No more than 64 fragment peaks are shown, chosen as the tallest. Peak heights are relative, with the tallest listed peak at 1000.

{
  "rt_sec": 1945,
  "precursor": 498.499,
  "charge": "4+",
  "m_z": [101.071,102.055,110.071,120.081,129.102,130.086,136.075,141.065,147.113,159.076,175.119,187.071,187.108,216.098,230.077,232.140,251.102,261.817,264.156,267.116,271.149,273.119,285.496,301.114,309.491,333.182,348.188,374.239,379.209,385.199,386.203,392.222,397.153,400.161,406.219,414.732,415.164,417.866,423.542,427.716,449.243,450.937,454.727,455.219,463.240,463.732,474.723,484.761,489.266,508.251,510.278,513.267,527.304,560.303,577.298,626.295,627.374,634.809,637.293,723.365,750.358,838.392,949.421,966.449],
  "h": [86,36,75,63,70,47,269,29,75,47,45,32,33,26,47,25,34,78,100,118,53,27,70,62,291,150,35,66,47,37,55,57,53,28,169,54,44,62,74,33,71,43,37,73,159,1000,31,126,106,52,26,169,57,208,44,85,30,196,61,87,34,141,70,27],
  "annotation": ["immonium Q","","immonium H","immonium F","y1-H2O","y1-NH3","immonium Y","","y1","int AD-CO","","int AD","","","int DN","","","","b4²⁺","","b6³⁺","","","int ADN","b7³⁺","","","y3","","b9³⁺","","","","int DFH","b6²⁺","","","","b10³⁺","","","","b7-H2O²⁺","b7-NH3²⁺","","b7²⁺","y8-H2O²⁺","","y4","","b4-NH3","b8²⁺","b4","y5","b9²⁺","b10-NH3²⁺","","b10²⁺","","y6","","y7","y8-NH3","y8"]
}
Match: RRVDFHDVQDYADNIK [very high, 99%]
Mods: none
Calculated mass: 1989.9657 Da
Share of listed intensity explained: 71%
Backbone bonds with an ion: 10 of 15
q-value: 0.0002
Organism: Homo sapiens
Observed mass: 1989.967 Da

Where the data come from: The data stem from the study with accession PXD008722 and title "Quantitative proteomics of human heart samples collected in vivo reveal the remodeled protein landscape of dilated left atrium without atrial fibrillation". Source organism: Homo sapiens. Experimental condition: material: right atrium biopsy; clinical group: mitral valve regurgitation; fraction: 8. Proteolysis: trypsin. Which instrument and fragmentation? Q Exactive and HCD.